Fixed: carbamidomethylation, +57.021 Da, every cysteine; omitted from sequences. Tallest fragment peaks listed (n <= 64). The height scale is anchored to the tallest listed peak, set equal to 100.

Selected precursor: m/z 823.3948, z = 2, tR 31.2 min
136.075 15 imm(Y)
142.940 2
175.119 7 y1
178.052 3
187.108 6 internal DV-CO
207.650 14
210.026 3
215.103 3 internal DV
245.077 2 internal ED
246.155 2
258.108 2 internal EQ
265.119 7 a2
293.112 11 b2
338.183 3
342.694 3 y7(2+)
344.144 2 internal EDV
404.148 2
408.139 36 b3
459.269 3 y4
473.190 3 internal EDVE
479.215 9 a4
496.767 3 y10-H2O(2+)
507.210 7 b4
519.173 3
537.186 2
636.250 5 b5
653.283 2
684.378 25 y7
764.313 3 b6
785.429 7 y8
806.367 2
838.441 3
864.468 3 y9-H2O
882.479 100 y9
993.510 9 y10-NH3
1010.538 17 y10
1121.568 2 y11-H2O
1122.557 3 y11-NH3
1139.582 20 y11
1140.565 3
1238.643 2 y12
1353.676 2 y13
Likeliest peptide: YEDVEQPTPGAGQVR
ID confidence: almost certain
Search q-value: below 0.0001 | From protein: NADPH:quinone reductase and related Zn-dependent oxidoreductase (RAM_18880, A0A9R0NX58) | Protein positions: 14-28

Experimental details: The sample analysed here came from Amycolatopsis mediterranei S699. Sample details: material: cells. Proteins were cut into peptides with trypsin. Instrument for these spectra: Q Exactive.